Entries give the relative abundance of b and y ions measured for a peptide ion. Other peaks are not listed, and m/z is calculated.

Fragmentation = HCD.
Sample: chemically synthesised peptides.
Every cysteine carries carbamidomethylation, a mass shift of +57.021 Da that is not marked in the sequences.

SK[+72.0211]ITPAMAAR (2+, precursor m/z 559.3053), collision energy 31
175.119 0.216 <y1>
246.156 0.043 <y2>
288.155 1.000 <b2>
308.665 0.047 <y6(2+)>
317.193 0.024 <y3>
359.189 0.025 <y7(2+)>
401.212 0.001 <b7(2+)>
401.239 0.215 <b3>
436.731 0.006 <b8(2+)>
448.234 0.042 <y4>
472.250 0.002 <b9(2+)>
515.789 0.005 <y9(2+)>
519.271 0.051 <y5>
616.324 0.741 <y6>
717.371 0.745 <y7>
801.417 0.002 <b7>
830.455 0.877 <y8>
872.455 0.005 <b8>

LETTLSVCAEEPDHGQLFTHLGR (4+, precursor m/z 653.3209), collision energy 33
175.119 0.255 <y1>
232.140 0.211 <y2>
241.645 0.046 <y4(2+)>
243.134 0.660 <b2>
344.182 0.076 <b3>
345.224 0.125 <y3>
422.245 0.057 <y7(2+)>
459.906 0.075 <y12(3+)>
482.283 0.127 <y4>
514.785 0.040 <y9(2+)>
569.613 0.057 <y15(3+)>
583.315 0.406 <y10(2+)>
583.331 0.406 <y5>
622.957 0.204 <y16(3+)>
640.828 0.072 <y11(2+)>
645.345 0.268 <b6>
689.355 0.834 <y12(2+)>
730.399 0.270 <y6>
753.876 0.220 <y13(2+)>
818.397 0.380 <y14(2+)>
843.484 0.168 <y7>
853.916 0.767 <y15(2+)>
933.931 1.000 <y16(2+)>
971.542 0.088 <y8>
983.465 0.192 <y17(2+)>
1026.981 0.588 <y18(2+)>
1028.564 0.380 <y9>
1083.523 0.141 <y19(2+)>
1165.623 0.146 <y10>
1377.702 0.253 <y12>
1506.745 0.042 <y13>

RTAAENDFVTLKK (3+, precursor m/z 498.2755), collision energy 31
147.113 0.475 <y1>
245.173 0.022 <y4(2+)>
258.156 0.047 <b2>
265.140 0.127 <b5(2+)>
275.208 0.250 <y2>
294.708 0.105 <y5(2+)>
329.193 0.216 <b3>
368.242 0.148 <y6(2+)>
379.675 0.193 <b7(2+)>
388.292 0.113 <y3>
400.230 0.628 <b4>
453.209 0.007 <b8(2+)>
482.777 0.058 <y8(2+)>
489.340 0.625 <y4>
529.273 0.583 <b5>
588.408 0.626 <y5>
643.316 0.196 <b6>
735.476 0.240 <y6>
758.343 1.000 <b7>
850.503 0.108 <y7>
905.411 0.222 <b8>
964.546 0.060 <y8>
1004.480 0.021 <b9>
1105.527 0.016 <b10>
1218.611 0.019 <b11>

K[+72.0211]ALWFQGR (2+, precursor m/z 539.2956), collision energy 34
175.119 0.292 <y1>
232.140 0.092 <y2>
272.160 0.371 <b2>
360.199 0.133 <y3>
385.245 0.416 <b3>
507.267 0.455 <y4>
693.347 0.751 <y5>
806.431 1.000 <y6>
877.468 0.451 <y7>

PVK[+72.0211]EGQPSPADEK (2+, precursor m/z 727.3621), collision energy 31
147.113 0.407 <y1>
197.128 0.396 <b2>
276.155 0.818 <y2>
356.187 0.016 <b6(2+)>
372.182 0.039 <y7(2+)>
391.182 0.156 <y3>
397.245 0.806 <b3>
448.230 0.034 <b8(2+)>
462.219 0.044 <y4>
496.756 0.005 <b9(2+)>
526.287 0.313 <b4>
532.275 0.015 <b10(2+)>
559.272 0.687 <y5>
583.309 0.112 <b5>
629.302 0.172 <y11(2+)>
646.304 0.107 <y6>
678.836 0.068 <y12(2+)>
711.367 0.369 <b6>
743.357 1.000 <y7>
808.420 0.015 <b7>
871.416 0.026 <y8>
895.452 0.102 <b8>
928.437 0.495 <y9>
992.505 0.002 <b9>
1057.480 0.521 <y10>
1063.542 0.039 <b10>
1178.569 0.045 <b11>
1257.596 0.504 <y11>
1307.611 0.019 <b12>
1356.664 0.072 <y12>

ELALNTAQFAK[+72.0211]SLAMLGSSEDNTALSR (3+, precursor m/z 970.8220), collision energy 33
175.119 0.154 <y1>
243.134 0.243 <b2>
262.151 0.135 <y2>
314.171 0.269 <b3>
375.235 0.078 <y3>
427.255 0.067 <b4>
446.272 0.068 <y4>
541.298 0.027 <b5>
547.320 0.046 <y5>
625.305 0.015 <y12(2+)>
642.346 0.028 <b6>
661.363 0.230 <y6>
673.851 0.036 <b12(2+)>
713.383 0.046 <b7>
776.390 0.170 <y7>
841.441 0.051 <b8>
905.432 0.176 <y8>
988.510 0.093 <b9>
992.464 0.245 <y9>
1059.547 0.110 <b10>
1079.496 0.244 <y10>
1136.518 1.000 <y11>
1242.605 0.088 <y23(2+)>
1249.602 0.254 <y12>
1346.695 0.037 <b12>
1380.642 0.162 <y13>
1451.679 0.127 <y14>
1564.764 0.033 <y15>

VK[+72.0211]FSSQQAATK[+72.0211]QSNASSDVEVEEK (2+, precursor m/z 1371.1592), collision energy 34
147.113 0.278 <y1>
276.155 0.359 <y2>
300.192 1.000 <b2>
405.198 0.214 <y3>
447.260 0.538 <b3>
504.266 0.404 <y4>
633.309 0.506 <y5>
934.436 0.330 <y8>
1021.468 0.413 <y9>
1092.505 0.212 <y10>
1293.580 0.231 <y12>

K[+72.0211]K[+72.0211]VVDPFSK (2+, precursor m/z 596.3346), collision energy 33
147.113 0.130 <y1>
234.145 0.484 <y2>
297.150 0.098 <y5(2+)>
300.192 0.020 <b4(2+)>
381.213 0.075 <y3>
401.239 0.448 <b2>
406.232 0.019 <b6(2+)>
478.266 1.000 <y4>
496.277 0.008 <y8(2+)>
500.308 0.331 <b3>
593.293 0.136 <y5>
599.376 0.079 <b4>
692.361 0.164 <y6>
714.403 0.196 <b5>
791.430 0.476 <y7>
811.456 0.023 <b6>
958.524 0.012 <b7>
991.546 0.144 <y8>
1045.556 0.008 <b8>

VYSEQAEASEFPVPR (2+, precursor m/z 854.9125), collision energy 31
175.119 0.726 <y1>
263.139 0.441 <b2>
272.172 1.000 <y2>
350.171 0.148 <b3>
371.240 0.073 <y3>
468.293 0.663 <y4>
479.214 0.285 <b4>
516.261 0.054 <y9(2+)>
607.272 0.021 <b5>
615.361 0.700 <y5>
678.309 0.139 <b6>
744.404 0.061 <y6>
831.436 0.471 <y7>
902.473 0.532 <y8>
1031.516 0.891 <y9>
1102.553 0.902 <y10>
1230.611 0.353 <y11>
1241.532 0.089 <b11>
1446.686 0.237 <y13>
1609.749 0.020 <y14>